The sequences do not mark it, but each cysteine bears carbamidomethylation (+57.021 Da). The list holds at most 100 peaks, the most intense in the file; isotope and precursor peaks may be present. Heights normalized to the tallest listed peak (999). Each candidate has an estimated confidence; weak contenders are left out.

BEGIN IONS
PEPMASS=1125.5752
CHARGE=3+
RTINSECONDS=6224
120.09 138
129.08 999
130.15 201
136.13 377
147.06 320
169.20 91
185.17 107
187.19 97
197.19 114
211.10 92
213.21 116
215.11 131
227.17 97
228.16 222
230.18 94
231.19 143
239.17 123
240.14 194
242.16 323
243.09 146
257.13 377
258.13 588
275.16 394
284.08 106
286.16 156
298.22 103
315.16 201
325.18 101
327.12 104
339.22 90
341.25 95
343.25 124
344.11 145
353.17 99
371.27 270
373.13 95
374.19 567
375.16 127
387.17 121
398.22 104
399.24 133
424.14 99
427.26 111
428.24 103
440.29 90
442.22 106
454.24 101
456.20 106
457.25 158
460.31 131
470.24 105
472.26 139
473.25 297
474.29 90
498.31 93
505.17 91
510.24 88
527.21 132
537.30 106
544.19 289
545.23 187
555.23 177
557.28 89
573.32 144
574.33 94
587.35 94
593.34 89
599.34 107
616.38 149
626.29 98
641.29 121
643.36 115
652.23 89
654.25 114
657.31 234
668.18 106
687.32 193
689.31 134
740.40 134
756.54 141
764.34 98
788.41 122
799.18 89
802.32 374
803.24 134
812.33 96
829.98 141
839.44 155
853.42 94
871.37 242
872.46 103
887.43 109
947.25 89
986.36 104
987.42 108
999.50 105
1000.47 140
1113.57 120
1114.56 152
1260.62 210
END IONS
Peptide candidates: {"LKETTNN[+0.9840]GQEDYYTITELFNKDVLAVVQK": "90%"}
Formula: C150H236N36O52; Calculated mass: 3373.6929 Da; Error: +3.2 ppm; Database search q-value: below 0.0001; Protein match: Uncharacterized protein (SPN3US_0022, G5DEB5); Residues: 121-149; Precursor neutral mass: 3373.704 Da
Labelled peaks: y1 +K = 147.06, y2 +Q = 275.16, y3 +V = 374.19, y4 +V = 473.25, y5 +A = 544.19, y6 +L = 657.31, y7 +V = 756.54, y8 +D = 871.37, y9 +K = 999.50, y10 +N = 1113.57, y11 +F = 1260.62, b2 +LK = 242.16, b3 +E = 371.27, b4 +T = 472.26, b5 +T = 573.32, b6 +N = 687.32, b6(2+) = 344.11, b7 +N[+0.9840] = 802.32, b9 +GQ = 987.42, b11(2+) +ED = 616.38, b14(2+) +YYT = 829.98, y1-H2O = 129.08, y2-H2O = 257.13, y2-NH3 = 258.13, y4-NH3 = 456.20, y8-H2O = 853.42, b3-H2O = 353.17, b4-H2O = 454.24, b5-H2O = 555.23, imm(F) = 120.09, imm(Y) = 136.13, y3 iso1 = 375.16, y4 iso1 = 474.29, b7 iso1 = 803.24, y8 iso1 = 872.46

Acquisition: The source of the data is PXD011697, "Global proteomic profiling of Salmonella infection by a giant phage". Material from Salmonella phage SPN3US was analysed. Recorded for this sample: material: cells; medium: M9CA medium with glucose. The proteins underwent trypsin digestion. Instrument = Orbitrap Fusion Lumos. Expect fragment mass errors of up to 0.5 m/z.